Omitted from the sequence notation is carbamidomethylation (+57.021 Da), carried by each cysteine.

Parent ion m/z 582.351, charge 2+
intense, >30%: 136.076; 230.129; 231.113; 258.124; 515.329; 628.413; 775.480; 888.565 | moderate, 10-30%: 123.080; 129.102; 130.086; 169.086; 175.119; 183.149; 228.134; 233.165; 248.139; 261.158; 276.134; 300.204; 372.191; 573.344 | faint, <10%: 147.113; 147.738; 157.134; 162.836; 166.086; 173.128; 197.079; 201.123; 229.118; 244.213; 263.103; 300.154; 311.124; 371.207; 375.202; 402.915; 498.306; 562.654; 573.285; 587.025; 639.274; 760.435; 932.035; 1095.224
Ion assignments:
y6 775.480
y7 888.565
y5 628.413
b2-H2O 258.124
y4 515.329
a2 248.139
precursor-H2O²⁺ 573.344
y1 175.119
b2 276.134
FI-CO internal 233.165
FI internal 261.158
b3-NH3 372.191
LN internal 228.134
y4-NH3 498.306
FLN internal 375.202
b3-H2O 371.207
Assignment: QFIFLNILR
Match probability: 99%
Alternatives: none close
Modified residues: none
Intensity explained: 60%
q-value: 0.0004
From protein: Ccaat-box-binding transcription factor, putative (EHI_132370, C4M8Q0)
Location: 368-376
Species: Entamoeba histolytica
Residues whose order the peaks leave open: Q1-F2, N6-L8

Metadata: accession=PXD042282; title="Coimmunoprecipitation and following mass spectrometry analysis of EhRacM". The biological source of the sample is Entamoeba histolytica HM-1:IMSS. Protease for the digest: trypsin. The experiment used Orbitrap Fusion Lumos as its mass spectrometer.